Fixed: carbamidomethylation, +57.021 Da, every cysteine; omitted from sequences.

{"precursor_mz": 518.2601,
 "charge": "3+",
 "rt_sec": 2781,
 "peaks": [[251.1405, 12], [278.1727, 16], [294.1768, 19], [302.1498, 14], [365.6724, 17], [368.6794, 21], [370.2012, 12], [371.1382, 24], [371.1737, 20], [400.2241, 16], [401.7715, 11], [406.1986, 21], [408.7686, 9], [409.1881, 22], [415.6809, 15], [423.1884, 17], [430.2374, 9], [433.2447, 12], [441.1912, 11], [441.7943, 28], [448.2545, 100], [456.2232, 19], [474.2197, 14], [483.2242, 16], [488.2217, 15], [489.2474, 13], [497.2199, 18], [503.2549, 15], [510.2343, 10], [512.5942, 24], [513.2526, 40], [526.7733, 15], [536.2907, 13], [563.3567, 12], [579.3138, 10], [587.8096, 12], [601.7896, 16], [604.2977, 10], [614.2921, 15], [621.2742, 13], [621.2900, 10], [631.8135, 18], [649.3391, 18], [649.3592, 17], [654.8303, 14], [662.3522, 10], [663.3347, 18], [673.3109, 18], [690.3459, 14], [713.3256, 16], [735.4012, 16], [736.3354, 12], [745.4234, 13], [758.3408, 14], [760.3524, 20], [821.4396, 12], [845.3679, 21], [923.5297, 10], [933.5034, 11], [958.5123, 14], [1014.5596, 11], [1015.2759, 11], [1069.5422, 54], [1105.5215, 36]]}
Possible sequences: {"CIN[Ammonia-loss]IHHSFLPGFK": "40%"}
Identified fragments: y2 at 294.1768, internal PGF at 302.1498, b3 at 371.1382, b7++ at 423.1884, y4 at 448.2545, p-NH3+++ at 512.5942, y9-NH3++ at 526.7733, b10++ at 601.7896, b5 at 621.2742, b11-H2O++ at 621.2900, y11-NH3++ at 631.8135, b6 at 758.3408, b7 at 845.3679, y9 at 1069.5422, b9 at 1105.5215

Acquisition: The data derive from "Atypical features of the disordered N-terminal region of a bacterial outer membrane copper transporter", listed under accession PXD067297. Source organism: Caulobacter vibrioides NA1000. Sample details: strain: NA1000; medium: PYE. The enzyme used for digestion was trypsin. The mass spectrometer was timsTOF Pro.